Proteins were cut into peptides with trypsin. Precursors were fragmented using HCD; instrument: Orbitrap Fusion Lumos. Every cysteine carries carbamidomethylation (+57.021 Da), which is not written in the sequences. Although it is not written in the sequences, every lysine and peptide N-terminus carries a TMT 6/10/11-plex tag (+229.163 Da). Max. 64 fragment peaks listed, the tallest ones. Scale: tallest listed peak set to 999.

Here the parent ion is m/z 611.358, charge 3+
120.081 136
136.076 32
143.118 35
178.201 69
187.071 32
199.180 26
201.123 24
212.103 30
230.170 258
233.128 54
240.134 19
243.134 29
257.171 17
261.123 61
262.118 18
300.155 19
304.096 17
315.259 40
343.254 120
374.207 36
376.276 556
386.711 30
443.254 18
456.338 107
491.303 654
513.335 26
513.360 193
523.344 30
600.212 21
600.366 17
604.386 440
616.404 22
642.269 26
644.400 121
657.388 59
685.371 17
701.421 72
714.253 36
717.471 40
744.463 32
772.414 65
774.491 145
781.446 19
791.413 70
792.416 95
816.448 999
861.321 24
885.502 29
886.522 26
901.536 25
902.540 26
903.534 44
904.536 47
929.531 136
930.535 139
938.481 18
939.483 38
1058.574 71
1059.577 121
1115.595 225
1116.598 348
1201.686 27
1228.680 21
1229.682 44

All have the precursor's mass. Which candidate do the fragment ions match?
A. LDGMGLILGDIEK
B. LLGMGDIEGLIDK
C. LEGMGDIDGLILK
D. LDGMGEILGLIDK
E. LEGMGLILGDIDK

B, that is, LLGMGDIEGLIDK. Matching the b and y ions to the spectrum gives 5 for A, 16 for B, 2 for C, 9 for D and 5 for E.

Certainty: firm, 99%
Assigned peaks:
376.276 → y1
491.303 → y2
604.386 → y3
717.471 → y4
774.491 → y5
903.534 → y6
343.254 → b1
456.338 → b2
513.360 → b3
644.400 → b4
701.421 → b5
816.448 → b6
929.531 → b7
1058.574 → b8
1115.595 → b9
1228.680 → b10
315.259 → a1
616.404 → a4
901.536 → a7
187.071 → int. EG
243.134 → int. IE
300.155 → int. IEG
304.096 → int. MGD
230.170 → cleaved tag
902.540 → a7 isotope
904.536 → y6 isotope
930.535 → b7 isotope